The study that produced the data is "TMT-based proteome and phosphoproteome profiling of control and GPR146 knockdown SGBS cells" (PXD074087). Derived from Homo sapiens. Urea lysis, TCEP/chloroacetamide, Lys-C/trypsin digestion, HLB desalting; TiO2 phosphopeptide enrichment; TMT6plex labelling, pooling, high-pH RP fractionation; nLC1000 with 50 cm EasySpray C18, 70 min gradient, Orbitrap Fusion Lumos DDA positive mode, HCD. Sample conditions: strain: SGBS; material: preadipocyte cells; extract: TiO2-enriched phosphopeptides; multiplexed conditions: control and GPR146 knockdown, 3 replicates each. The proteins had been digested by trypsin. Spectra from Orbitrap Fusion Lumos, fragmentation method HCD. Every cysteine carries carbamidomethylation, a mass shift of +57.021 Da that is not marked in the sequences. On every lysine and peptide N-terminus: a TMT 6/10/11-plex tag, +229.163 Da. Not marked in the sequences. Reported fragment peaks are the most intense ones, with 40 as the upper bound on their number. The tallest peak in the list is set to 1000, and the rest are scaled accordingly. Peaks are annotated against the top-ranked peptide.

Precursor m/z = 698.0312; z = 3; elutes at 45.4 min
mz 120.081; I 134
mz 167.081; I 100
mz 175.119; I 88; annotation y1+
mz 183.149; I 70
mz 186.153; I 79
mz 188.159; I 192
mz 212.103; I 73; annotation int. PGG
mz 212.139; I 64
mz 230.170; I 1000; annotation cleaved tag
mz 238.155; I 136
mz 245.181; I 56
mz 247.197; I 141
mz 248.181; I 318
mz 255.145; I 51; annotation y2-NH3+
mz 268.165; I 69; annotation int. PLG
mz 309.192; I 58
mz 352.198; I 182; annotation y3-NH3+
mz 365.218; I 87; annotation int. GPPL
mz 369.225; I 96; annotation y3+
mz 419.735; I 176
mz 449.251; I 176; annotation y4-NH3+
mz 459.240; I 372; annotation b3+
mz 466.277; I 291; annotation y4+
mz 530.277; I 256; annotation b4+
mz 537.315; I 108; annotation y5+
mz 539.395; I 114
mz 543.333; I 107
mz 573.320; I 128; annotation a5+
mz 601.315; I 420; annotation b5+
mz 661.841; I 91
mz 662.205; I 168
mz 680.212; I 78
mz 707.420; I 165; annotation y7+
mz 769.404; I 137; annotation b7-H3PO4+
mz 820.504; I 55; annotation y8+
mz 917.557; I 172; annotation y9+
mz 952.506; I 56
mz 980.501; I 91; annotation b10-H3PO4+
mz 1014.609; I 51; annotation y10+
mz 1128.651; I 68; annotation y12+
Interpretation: GGDAAVS(ph)PGGPPLGLAPPPR
How sure: 99%
Modifications: phosphorylation on S7
Chemical formula: C87[13C]4H148N24[15N]O29P
Mass error: +0.0 ppm
Explained intensity: 66%
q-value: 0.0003